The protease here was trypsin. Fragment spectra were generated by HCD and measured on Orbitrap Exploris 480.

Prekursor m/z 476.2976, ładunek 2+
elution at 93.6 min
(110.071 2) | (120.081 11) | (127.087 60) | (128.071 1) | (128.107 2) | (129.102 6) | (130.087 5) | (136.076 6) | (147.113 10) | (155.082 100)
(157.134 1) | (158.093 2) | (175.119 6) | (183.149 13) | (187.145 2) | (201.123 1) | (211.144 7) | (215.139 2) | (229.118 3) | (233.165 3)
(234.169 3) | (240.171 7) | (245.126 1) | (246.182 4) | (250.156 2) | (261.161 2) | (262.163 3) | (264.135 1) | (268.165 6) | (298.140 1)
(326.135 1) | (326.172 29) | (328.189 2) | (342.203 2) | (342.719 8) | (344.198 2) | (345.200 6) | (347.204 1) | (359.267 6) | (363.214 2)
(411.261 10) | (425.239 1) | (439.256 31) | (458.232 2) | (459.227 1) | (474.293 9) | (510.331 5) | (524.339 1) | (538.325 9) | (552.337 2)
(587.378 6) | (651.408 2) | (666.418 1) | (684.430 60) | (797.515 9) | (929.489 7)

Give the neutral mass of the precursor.
950.581 Da, which is the difference m/z − 1.00728 multiplied by 2.

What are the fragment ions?
155.082 = b(2), 684.430 = y(6), 127.087 = a(2), 439.256 = LPID internal, 326.172 = PID internal, 183.149 = PL-CO internal, 147.113 = y(1), 538.325 = PIDLV internal, 474.293 = y(4), 797.515 = y(7), 342.719 = y(6)++, 211.144 = PL internal, 240.171 = a(3), 268.165 = b(3), 359.267 = y(3), 129.102 = y(1)-H2O, 587.378 = y(5), 130.087 = y(1)-NH3, 246.182 = y(2), 229.118 = ID internal, 328.189 = DLV internal, 250.156 = b(3)-H2O, 342.203 = IDL internal, 201.123 = ID-CO internal, 666.418 = y(6)-H2O

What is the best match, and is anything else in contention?
GPLPIDLVK
Conf.: firm, 99%